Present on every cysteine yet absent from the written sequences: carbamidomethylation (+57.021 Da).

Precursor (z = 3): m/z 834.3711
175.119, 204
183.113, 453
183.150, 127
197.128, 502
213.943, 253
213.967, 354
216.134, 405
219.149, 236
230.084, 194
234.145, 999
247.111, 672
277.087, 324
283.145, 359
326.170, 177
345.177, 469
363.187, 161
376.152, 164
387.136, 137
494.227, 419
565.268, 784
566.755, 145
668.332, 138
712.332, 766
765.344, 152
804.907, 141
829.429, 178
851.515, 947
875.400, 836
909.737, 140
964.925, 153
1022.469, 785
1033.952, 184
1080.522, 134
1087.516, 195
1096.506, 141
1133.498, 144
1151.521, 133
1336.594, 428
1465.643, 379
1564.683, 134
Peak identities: 234.15 y2 | 363.19 y3 | 494.23 y4 | 565.27 y5 | 712.33 y6 | 875.40 y7 | 1022.47 y8 | 1336.59 y11 | 1465.64 y12 | 1564.68 y13 | 247.11 b2 | 376.15 b3 | 216.13 y2-H2O | 345.18 y3-H2O | 1133.50 y9-NH3 | 566.76 y9-H2O 2+ | 183.11 b2-CH4SO | 277.09 M(+15.99)E internal
Match: VM(+15.99)EQM(+15.99)ASKVEGEQFYFAMESK
ID confidence: 99%
Modifications: oxidation on M2 and oxidation on M5 | Formula: C108H165N25O37S3 | Precursor error: -1.8 ppm | Intensity explained: 62% | Cleavages seen: 12 of 20 | Protein: Uncharacterized protein (DPMN_154696, A0A9D4JAM8) | Species: Dreissena polymorpha

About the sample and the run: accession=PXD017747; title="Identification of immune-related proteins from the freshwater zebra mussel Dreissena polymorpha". Sample species: Dreissena polymorpha. The sample was digested using trypsin. Note that the instrument was Q Exactive HF.